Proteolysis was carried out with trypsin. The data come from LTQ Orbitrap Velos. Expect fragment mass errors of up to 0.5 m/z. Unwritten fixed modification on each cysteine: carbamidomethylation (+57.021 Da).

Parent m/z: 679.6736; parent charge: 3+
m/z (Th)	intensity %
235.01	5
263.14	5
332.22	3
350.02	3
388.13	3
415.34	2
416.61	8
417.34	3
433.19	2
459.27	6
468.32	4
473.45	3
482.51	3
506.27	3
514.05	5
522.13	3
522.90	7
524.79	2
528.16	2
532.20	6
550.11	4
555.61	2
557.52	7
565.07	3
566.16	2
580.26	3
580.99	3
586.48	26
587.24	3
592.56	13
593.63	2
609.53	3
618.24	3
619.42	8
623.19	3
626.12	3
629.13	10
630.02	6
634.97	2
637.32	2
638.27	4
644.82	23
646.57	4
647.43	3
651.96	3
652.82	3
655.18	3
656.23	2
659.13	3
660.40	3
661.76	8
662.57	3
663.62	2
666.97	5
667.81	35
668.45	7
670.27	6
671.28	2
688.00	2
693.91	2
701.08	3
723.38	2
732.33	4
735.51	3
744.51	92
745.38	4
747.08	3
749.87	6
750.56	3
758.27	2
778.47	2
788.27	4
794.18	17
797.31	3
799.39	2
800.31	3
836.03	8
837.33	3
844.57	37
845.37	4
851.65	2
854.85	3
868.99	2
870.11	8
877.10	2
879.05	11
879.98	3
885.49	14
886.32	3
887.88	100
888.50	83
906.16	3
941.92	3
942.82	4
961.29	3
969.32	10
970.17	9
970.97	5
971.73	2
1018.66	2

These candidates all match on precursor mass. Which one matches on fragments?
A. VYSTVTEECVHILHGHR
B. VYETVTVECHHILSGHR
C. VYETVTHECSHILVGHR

Final answer: A, VYSTVTEECVHILHGHR. Ion matches (b and y): 16 for A, 7 for B and 11 for C.

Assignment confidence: secure
Ion assignments: 887.88 is y15++, 744.51 is y12++, 844.57 is y14++, 586.48 is y15-H2O+++, 794.18 is y13++, 592.56 is y15+++, 879.05 is y15-H2O++, 629.13 is y10++, 969.32 is y16++, 619.42 is y5, 263.14 is b2, 732.33 is y6, 506.27 is y4